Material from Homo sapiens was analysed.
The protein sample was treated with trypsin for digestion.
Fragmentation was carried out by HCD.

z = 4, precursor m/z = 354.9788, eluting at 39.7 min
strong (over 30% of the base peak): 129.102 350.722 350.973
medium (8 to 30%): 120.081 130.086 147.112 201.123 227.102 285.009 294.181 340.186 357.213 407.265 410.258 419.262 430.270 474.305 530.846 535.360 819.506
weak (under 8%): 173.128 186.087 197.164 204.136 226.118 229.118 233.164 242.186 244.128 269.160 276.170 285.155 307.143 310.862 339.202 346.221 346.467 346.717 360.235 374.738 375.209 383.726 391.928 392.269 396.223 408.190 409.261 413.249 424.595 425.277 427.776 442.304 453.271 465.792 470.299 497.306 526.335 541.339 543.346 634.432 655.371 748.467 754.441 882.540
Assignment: KDLLKANVKIFK 0.99
Modifications: none
Chemical formula: C67H117N17O16
Monoisotopic mass: 1415.8864 Da
Precursor mass error: -0.2 ppm
Intensity explained: 83%
Bond coverage: 11 of 11
Taxon: Homo sapiens
Precursor neutral mass: 1415.886 Da
Order taken from the database: none
Annotated peaks: 120.081 -> F immonium; 129.102 -> y1-H2O; 130.086 -> y1-NH3; 147.112 -> y1; 186.087 -> int AN; 201.123 -> int DL-CO; 204.136 -> y3++; 226.118 -> b2-H2O; 227.102 -> b2-NH3; 229.118 -> int DL; 242.186 -> int LK; 244.128 -> b2; 276.170 -> y2-H2O; 285.155 -> int ANV; 294.181 -> y2; 339.202 -> b3-H2O; 340.186 -> b3-NH3; 350.722 -> prec-NH3++++; 350.973 -> prec-NH3++++ iso1; 357.213 -> b3; 374.738 -> y6++; 383.726 -> b7-NH3++; 391.928 -> y10+++; 407.265 -> y3; 410.258 -> y7++; 413.249 -> int KANV; 430.270 -> y11+++; 442.304 -> a4; 453.271 -> b4-NH3; 465.792 -> y8-NH3++; 470.299 -> b4; 474.305 -> y8++; 497.306 -> b9-NH3++; 530.846 -> y9++; 535.360 -> y4; 634.432 -> y5; 748.467 -> y6; 819.506 -> y7; 882.540 -> b8